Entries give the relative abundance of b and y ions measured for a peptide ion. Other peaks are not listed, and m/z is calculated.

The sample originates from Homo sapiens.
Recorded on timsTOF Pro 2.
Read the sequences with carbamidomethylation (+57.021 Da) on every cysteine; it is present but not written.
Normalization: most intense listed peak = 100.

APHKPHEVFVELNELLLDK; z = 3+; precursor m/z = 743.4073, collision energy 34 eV
306.156   19.04 "b3"; 375.224   40.26 "y3"; 434.251   32.03 "b4"; 448.741   63.18 "b8^2"; 479.284   62.35 "y8^2"; 488.308   44.58 "y4"; 522.275   71.88 "b9^2"; 571.809   61.91 "b10^2"; 601.392   58.89 "y5"; 636.330   63.62 "b11^2"
666.874   77.05 "y11^2"; 668.363   22.08 "b6"; 692.872   21.22 "b12^2"; 844.477   35.06 "y7"; 870.957   100.00 "b15^2"; 897.985   54.10 "y15^2"; 927.499   32.91 "b16^2"; 957.562   56.30 "y8"; 962.033   44.58 "y16^2"; 1030.562   89.16 "y17^2"
1043.542   20.78 "b9"; 1086.604   48.49 "y9"; 1142.611   23.38 "b10"; 1185.672   29.86 "y10"; 1271.653   23.80 "b11"; 1332.741   13.42 "y11"

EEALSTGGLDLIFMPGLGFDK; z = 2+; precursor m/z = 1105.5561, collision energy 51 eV
259.092   11.05 "b2"; 262.140   24.58 "y2"; 330.130   23.21 "b3"; 409.208   20.17 "y3"; 443.214   28.44 "b4"; 466.230   25.42 "y4"; 530.246   41.72 "b5"; 631.293   34.81 "b6"; 636.335   24.87 "y6"; 688.315   20.45 "b7"
733.388   100.00 "y7"; 745.336   18.51 "b8"; 858.420   18.51 "b9"; 864.428   27.91 "y8"; 973.447   26.25 "b10"; 1011.497   18.24 "y9"; 1086.531   20.45 "b11"; 1124.581   6.63 "y10"; 1199.615   27.08 "b12"; 1237.665   13.54 "y11"
1346.684   21.55 "b13"; 1352.692   8.56 "y12"; 1465.776   13.54 "y13"; 1522.797   17.41 "y14"

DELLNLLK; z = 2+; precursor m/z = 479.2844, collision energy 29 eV
260.197   86.13 "y2"; 358.161   75.00 "b3"; 373.281   54.15 "y3"; 487.324   75.00 "y4"; 600.408   48.61 "y5"; 713.492   100.00 "y6"; 842.535   68.07 "y7"

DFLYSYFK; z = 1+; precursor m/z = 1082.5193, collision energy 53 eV
376.187   55.96 "b3"; 457.245   81.69 "y3"; 539.250   29.20 "b4"; 544.277   35.16 "y4"; 626.282   100.00 "b5"; 707.340   50.49 "y5"; 789.345   32.67 "b6"; 820.424   4.95 "y6"

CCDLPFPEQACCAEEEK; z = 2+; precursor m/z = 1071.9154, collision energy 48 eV
436.096   66.36 "b3"; 549.180   30.83 "b4"; 646.232   43.92 "b5"; 793.301   100.00 "b6"; 925.339   47.66 "y7"; 1350.530   48.61 "y11"

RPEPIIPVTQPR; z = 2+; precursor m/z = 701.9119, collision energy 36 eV
383.204   100.00 "b3"; 501.278   79.98 "y4"; 593.341   7.82 "b5"; 697.399   53.03 "y6"; 706.425   49.56 "b6"; 902.546   80.86 "b8"; 1020.620   74.80 "y9"; 1131.652   53.91 "b10"; 1246.715   52.20 "y11"